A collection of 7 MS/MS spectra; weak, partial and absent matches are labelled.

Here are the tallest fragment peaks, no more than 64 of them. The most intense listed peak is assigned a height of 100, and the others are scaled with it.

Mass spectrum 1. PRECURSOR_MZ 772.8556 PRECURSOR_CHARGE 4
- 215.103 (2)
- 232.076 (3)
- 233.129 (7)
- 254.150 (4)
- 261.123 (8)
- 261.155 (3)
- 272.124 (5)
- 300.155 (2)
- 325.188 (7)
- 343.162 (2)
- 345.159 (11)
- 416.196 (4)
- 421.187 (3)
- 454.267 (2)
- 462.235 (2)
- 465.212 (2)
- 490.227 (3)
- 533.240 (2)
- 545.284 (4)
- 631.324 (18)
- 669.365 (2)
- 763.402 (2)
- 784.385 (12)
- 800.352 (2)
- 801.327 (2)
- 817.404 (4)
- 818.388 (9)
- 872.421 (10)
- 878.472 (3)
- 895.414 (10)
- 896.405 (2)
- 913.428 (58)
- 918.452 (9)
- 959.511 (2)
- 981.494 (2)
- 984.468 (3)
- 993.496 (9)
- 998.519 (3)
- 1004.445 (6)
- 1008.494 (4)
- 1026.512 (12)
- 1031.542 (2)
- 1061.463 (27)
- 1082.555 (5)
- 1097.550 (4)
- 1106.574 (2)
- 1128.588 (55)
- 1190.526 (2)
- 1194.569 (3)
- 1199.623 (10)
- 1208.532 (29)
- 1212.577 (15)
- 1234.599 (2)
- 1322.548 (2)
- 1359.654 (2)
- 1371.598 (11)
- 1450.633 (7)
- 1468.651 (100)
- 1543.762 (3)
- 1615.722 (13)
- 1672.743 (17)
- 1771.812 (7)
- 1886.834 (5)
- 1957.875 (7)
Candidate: [+43.0058]-LSMLGSQDEIAEVGFPYFGGEGSEHFNK
Assignment confidence: very low
Annotation: y2 at 261.16 | y7 at 818.39 | y10 at 1061.46 | y11 at 1208.53 | y12 at 1371.60 | y13 at 1468.65 | y13(3+) at 490.23 | y14 at 1615.72 | y15 at 1672.74 | y16 at 1771.81 | b5 at 545.28 | b9 at 1004.45 | y8-H2O(2+) at 465.21 | y11-H2O at 1190.53 | y13-H2O at 1450.63 | int. PY-CO at 233.13 | int. PY at 261.12 | int. AEV at 300.16

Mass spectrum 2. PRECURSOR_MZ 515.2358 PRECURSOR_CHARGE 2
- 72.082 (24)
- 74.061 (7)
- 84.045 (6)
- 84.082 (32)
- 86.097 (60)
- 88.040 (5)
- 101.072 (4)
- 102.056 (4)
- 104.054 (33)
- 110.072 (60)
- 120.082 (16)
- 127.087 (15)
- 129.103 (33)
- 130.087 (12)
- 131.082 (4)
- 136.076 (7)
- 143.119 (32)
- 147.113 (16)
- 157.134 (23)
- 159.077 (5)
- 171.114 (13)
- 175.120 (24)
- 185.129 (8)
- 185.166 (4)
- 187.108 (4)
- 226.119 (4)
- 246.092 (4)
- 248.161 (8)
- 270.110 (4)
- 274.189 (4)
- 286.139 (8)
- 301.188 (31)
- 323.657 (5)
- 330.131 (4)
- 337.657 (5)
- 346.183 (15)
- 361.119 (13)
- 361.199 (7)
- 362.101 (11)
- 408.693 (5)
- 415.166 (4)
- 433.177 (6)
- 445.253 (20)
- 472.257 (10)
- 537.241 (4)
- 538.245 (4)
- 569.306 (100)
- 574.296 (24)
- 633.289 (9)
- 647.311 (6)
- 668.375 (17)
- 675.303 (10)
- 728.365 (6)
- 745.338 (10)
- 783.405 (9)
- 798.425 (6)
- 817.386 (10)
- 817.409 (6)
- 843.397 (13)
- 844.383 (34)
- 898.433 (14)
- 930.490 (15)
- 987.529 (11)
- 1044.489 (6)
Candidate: MN[+0.9840]DVPPAER
Assignment confidence: high
Formula: C42H68N12O16S
Monoisotopic mass: 1028.4597 Da
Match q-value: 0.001
Annotation: y1 at 175.12 | y4 at 472.26 | y5 at 569.31 | y6 at 668.38 | y7 at 783.41 | y8 at 898.43 | b3 at 362.10 | int. N[+0.9840]DV at 330.13 | imm. V at 72.08 | imm. E-H2O at 84.05 | imm. D at 88.04 | imm. E at 102.06 | imm. M at 104.05

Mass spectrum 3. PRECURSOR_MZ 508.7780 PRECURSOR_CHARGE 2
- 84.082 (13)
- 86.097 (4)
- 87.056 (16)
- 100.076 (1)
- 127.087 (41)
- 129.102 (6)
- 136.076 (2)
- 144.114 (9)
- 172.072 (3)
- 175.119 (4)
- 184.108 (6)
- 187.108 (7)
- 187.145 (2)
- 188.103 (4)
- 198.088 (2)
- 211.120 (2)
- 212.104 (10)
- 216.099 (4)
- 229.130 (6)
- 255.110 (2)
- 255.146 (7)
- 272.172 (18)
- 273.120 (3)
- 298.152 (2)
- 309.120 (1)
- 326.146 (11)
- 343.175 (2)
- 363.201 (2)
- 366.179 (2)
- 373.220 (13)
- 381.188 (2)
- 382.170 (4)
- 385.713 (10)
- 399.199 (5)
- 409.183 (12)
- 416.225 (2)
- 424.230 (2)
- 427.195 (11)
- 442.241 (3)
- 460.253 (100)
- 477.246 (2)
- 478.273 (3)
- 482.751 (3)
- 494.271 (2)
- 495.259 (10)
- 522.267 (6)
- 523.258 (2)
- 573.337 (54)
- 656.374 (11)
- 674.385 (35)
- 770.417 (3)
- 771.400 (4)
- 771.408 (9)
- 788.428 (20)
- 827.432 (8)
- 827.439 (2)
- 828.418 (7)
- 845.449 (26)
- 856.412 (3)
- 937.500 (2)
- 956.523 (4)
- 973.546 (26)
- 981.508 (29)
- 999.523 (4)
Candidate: K[+43.0058]GNTISTPR
Assignment confidence: fairly high
Formula: C41H73N15O15
Monoisotopic mass: 1015.5411 Da
Annotation: y1 at 175.12 | y2 at 272.17 | y3 at 373.22 | y4 at 460.25 | y5 at 573.34 | y6 at 674.39 | y7 at 788.43 | y8 at 845.45 | b2 at 229.13 | b3 at 343.18 | y2-NH3 at 255.15 | y4-H2O at 442.24 | y6-H2O at 656.37 | y7-H2O at 770.42 | y7-NH3 at 771.40 | y7-H2O(2+) at 385.71 | y8-H2O at 827.44 | y8-NH3 at 828.42 | b2-H2O at 211.12 | b2-NH3 at 212.10 | b3-NH3 at 326.15 | b4-NH3 at 427.20 | a1 at 144.11 | int. GN at 172.07 | int. NT-CO at 188.10 | int. NT-H2O at 198.09 | int. NT at 216.10 | int. GNT-H2O at 255.11 | int. GNT at 273.12 | imm. L/I at 86.10 | imm. N at 87.06

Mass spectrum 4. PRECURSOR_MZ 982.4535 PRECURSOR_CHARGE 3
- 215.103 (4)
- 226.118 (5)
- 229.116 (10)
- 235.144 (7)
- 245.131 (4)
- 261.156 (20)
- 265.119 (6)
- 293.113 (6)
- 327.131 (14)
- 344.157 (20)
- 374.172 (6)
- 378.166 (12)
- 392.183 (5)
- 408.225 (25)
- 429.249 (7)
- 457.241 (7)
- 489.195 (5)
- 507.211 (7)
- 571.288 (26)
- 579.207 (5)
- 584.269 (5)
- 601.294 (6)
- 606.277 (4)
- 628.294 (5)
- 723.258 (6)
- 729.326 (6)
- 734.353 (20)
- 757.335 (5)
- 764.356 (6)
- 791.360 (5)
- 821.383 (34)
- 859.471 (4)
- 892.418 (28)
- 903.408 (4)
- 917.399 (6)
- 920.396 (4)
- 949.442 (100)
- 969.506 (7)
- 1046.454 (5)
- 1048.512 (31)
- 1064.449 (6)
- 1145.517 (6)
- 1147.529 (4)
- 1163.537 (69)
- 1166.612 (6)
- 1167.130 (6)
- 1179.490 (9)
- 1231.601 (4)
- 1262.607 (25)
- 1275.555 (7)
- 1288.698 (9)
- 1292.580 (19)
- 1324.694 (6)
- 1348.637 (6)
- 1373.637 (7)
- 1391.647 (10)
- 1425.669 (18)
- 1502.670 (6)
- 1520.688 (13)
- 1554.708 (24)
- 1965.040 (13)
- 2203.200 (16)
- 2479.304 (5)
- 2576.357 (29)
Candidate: GK[+43.0058]DLGSYGDQDLVEYVDVGASYYFNK
Assignment confidence: low
Other possibilities: [+43.0058]-GKDLGSYGDQDLVEYVDVGASYYFNK, very low; [+43.0058]-GKDIGSYGDQDLVEYVDVGASYYFNK, very low
Annotation (first sequence): y2 at 261.16 | y3 at 408.23 | y4 at 571.29 | y5 at 734.35 | y7 at 892.42 | y8 at 949.44 | y9 at 1048.51 | y10 at 1163.54 | y11 at 1262.61 | y12 at 1425.67 | y13 at 1554.71 | b3 at 344.16 | b4 at 457.24 | b6 at 601.29 | b7 at 764.36 | b8 at 821.38 | b11 at 1179.49 | b12 at 1292.58 | b13 at 1391.65 | b14 at 1520.69 | b3-NH3 at 327.13 | b6-NH3 at 584.27 | b7-NH3(2+) at 374.17 | b10-H2O at 1046.45 | b12-NH3 at 1275.56 | b13-H2O at 1373.64 | b14-H2O at 1502.67 | a4 at 429.25 | int. VD at 215.10 | int. EY-CO at 265.12 | int. EY at 293.11 | int. YVD at 378.17 | int. VEY at 392.18 | int. EYVD at 507.21

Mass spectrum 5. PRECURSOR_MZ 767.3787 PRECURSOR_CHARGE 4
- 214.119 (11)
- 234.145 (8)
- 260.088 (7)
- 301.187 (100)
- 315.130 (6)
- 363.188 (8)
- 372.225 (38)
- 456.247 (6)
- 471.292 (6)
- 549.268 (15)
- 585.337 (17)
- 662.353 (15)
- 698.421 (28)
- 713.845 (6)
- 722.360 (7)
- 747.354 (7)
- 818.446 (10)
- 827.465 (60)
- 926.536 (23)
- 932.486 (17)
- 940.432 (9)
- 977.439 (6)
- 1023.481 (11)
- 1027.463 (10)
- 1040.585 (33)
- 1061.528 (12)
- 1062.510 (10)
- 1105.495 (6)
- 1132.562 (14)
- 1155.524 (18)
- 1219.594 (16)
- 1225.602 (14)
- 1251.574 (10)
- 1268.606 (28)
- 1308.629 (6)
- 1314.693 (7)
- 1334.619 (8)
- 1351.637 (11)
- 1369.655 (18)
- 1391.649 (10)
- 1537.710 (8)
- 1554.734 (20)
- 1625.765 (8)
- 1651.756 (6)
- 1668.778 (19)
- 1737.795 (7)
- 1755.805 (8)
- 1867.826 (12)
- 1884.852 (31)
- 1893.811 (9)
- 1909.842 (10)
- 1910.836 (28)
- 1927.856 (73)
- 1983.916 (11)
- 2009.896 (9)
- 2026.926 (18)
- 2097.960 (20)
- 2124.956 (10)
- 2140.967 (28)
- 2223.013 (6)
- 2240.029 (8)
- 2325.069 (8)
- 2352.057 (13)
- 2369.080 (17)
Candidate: KNHK[+43.0058]EEMSQLTGQNSGDVNVEINVAPGK
Assignment confidence: fairly high
Formula: C126H208N40O47S
Monoisotopic mass: 3065.4836 Da
Annotation: y3 at 301.19 | y4 at 372.23 | y5 at 471.29 | y6 at 585.34 | y7 at 698.42 | y8 at 827.47 | y9 at 926.54 | b7 at 940.43 | b8 at 1027.46 | b9 at 1155.52 | b10 at 1268.61 | b11 at 1369.66 | b12(2+) at 713.85 | b13 at 1554.73 | b14 at 1668.78 | b15 at 1755.81 | b17 at 1927.86 | b18 at 2026.93 | b19 at 2140.97 | b20 at 2240.03 | b20(3+) at 747.35 | b21 at 2369.08 | b10-NH3 at 1251.57 | b11-H2O at 1351.64 | b13-NH3 at 1537.71 | b14-NH3 at 1651.76 | b15-H2O at 1737.80 | b17-H2O at 1909.84 | b17-NH3 at 1910.84 | b18-NH3 at 2009.90 | b20-NH3 at 2223.01 | b21-NH3 at 2352.06 | int. VN at 214.12 | int. SGD at 260.09 | int. NVEI at 456.25

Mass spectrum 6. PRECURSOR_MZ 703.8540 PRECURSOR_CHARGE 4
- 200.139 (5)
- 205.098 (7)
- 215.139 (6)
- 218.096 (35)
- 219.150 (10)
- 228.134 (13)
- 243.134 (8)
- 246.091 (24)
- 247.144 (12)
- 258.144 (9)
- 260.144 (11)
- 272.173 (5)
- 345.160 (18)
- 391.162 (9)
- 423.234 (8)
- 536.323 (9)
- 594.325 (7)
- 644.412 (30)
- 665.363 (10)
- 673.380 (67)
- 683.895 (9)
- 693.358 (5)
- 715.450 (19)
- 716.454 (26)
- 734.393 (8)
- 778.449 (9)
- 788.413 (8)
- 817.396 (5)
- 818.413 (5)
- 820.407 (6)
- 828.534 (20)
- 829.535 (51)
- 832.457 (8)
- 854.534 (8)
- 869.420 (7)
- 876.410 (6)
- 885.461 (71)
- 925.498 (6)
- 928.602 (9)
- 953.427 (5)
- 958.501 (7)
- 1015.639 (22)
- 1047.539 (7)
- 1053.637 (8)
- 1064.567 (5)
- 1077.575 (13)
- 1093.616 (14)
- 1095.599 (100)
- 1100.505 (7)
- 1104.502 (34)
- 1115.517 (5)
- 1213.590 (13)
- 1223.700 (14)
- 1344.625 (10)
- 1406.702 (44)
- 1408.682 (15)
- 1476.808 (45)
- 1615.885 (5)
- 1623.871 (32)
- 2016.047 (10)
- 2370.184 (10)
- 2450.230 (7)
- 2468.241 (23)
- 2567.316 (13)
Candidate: NMVVDTHTANDFIMKPLPN[+0.9840]HLFTR
Assignment confidence: fairly high
Formula: C125H194N34O36S2
Monoisotopic mass: 2811.3836 Da
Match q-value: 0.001
Annotation: y3 at 423.23 | y4 at 536.32 | y5 at 673.38 | y6 at 788.41 | y7 at 885.46 | y9 at 1095.60 | y10 at 1223.70 | y17 at 2016.05 | y21 at 2468.24 | y22 at 2567.32 | b2 at 246.09 | b3 at 345.16 | y9-H2O at 1077.58 | y21-H2O at 2450.23 | a2 at 218.10 | parent(2+) at 1406.70

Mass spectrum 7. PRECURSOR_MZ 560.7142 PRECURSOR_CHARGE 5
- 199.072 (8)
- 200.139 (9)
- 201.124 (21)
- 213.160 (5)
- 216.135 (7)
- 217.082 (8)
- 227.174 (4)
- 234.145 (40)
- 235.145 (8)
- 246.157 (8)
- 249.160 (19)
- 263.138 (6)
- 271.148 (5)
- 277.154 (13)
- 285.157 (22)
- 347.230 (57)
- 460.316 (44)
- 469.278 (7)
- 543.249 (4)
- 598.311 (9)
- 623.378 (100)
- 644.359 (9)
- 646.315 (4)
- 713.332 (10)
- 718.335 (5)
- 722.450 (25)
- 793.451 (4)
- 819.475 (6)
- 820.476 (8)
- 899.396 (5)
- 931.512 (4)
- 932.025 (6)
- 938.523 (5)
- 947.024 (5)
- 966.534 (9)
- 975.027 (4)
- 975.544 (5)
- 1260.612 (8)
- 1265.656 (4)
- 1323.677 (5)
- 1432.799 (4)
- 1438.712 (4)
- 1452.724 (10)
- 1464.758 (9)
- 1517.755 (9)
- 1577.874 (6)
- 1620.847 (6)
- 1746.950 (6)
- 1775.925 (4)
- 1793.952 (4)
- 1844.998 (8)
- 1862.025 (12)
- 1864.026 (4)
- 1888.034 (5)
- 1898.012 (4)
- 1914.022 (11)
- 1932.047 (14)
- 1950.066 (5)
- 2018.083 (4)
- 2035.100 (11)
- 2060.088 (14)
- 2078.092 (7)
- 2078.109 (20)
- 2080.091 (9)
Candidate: GQVLAKPGSIKPHTK[+43.0058]FESEVYILSK
Assignment confidence: very low
Other possibilities: GQVLAKPGSIK[+43.0058]PHTKFESEVYILSK, very low; GQVLAK[+43.0058]PGSIKPHTKFESEVYILSK, very low
The peaks do not settle the modification site.
Annotation (first sequence): y2 at 234.15 | y3 at 347.23 | y4 at 460.32 | y5 at 623.38 | y6 at 722.45 | y8 at 938.52 | b3 at 285.16 | b5 at 469.28 | b17 at 1862.03 | b17(2+) at 931.51 | b18(2+) at 975.03 | b19 at 2078.11 | y2-H2O at 216.14 | b9-H2O at 820.48 | b17-NH3 at 1845.00 | b18-NH3 at 1932.05 | b19-H2O at 2060.09 | int. ES-H2O at 199.07 | int. AK at 200.14 | int. SI at 201.12 | int. VL at 213.16 | int. ES at 217.08 | int. IL at 227.17 | int. VY-CO at 235.15 | int. YI-CO at 249.16 | int. VY at 263.14 | int. YI at 277.15

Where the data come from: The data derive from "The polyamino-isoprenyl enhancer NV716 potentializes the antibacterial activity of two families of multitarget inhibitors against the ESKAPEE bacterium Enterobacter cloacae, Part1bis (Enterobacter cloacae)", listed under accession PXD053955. Sample source (organism): Enterobacter cloacae. Digested with trypsin. Instrument = Q Exactive Plus. Note that fragments of known charge are reported as if singly charged.